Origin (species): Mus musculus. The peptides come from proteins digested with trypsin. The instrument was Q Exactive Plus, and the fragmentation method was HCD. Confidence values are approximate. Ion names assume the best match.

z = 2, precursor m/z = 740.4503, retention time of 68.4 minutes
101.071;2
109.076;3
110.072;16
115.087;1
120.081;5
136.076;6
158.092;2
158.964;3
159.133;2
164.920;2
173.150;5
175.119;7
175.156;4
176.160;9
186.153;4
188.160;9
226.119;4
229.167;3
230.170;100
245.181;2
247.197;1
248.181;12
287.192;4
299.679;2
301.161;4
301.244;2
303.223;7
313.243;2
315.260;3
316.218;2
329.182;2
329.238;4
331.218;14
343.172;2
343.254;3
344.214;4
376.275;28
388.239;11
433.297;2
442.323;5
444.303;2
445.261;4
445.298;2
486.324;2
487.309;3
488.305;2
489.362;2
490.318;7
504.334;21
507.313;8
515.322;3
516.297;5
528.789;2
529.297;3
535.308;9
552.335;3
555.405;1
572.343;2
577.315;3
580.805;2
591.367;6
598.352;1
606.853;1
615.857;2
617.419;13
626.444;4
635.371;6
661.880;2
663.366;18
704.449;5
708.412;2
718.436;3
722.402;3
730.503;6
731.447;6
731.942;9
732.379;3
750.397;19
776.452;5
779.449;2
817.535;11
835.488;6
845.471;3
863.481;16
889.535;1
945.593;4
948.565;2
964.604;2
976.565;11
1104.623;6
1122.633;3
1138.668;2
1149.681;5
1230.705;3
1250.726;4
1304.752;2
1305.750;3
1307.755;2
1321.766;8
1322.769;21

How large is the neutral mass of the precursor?
Result 1478.886 Da; calc: (m/z − 1.00728) × 2.

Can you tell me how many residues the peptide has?
The peptide is 9 residues long.

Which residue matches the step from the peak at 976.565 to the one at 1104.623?
With a residue mass of 128.059, glutamine (Q) matches the gap of 128.058.

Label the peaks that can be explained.
Imm-Q = 101.07, Imm-F = 120.08, cleaved tag = 230.17, a1 = 303.22, internal-QSL = 329.18, b1 = 331.22, y1 = 376.28, b2 = 388.24, y2-H2O = 486.32, y2-NH3 = 487.31, y2 = 504.33, a3 = 507.31, b3 = 535.31, y3 = 617.42, a4 = 635.37, b4 = 663.37, a5 = 722.40, y4 = 730.50, precursor-H2O(2+) = 731.45, precursor-NH3(2+) = 731.94, b5 = 750.40, y5 = 817.54, a6 = 835.49, b6-H2O = 845.47, b6 = 863.48, y6 = 945.59, a7 = 948.57, b7 = 976.57, b8 = 1104.62, y8 = 1149.68

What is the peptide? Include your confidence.
(+229.16)-TGFQSLIQK(+229.16)
Reliability: 99%

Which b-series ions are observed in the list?
b1, b2, b3, b4, b5, b6, b7 and b8.

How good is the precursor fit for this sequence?
Calculation gives m/z 740.4504, hence an error of -0.1 ppm.

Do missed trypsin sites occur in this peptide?
No site was missed.